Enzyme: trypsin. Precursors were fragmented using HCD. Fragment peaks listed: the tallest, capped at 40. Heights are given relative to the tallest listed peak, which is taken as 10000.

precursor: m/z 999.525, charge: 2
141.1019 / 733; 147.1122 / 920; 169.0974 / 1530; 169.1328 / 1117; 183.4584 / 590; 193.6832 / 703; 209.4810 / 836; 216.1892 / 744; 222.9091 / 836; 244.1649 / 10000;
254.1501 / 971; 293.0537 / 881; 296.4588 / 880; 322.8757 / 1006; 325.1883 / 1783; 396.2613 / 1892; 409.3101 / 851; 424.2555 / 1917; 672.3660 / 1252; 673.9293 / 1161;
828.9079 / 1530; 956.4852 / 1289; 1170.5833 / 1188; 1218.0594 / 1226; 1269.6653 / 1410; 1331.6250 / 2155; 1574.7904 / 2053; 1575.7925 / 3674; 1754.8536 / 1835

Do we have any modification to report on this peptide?
No, nothing to report.

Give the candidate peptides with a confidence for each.
APVGVGFTVVDHFTNNVPK (99%)

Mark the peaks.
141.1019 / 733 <a2>; 147.1122 / 920 <y1>; 169.0974 / 1530 <b2>; 169.1328 / 1117 <none>; 183.4584 / 590 <none>; 193.6832 / 703 <none>; 209.4810 / 836 <none>; 216.1892 / 744 <none>; 222.9091 / 836 <none>; 244.1649 / 10000 <y2>;
254.1501 / 971 <int. PVG>; 293.0537 / 881 <none>; 296.4588 / 880 <none>; 322.8757 / 1006 <none>; 325.1883 / 1783 <b4>; 396.2613 / 1892 <a5>; 409.3101 / 851 <none>; 424.2555 / 1917 <b5>; 672.3660 / 1252 <y6>; 673.9293 / 1161 <none>;
828.9079 / 1530 <y15-17^2>; 956.4852 / 1289 <y8>; 1170.5833 / 1188 <y10>; 1218.0594 / 1226 <none>; 1269.6653 / 1410 <y11>; 1331.6250 / 2155 <none>; 1574.7904 / 2053 <y14>; 1575.7925 / 3674 <y14 iso1>; 1754.8536 / 1835 <b17>

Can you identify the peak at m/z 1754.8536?
Peak m/z 1754.8536 -> b17: the first 17 residues (APVGVGFTVVDHFTNNV), charge 1+.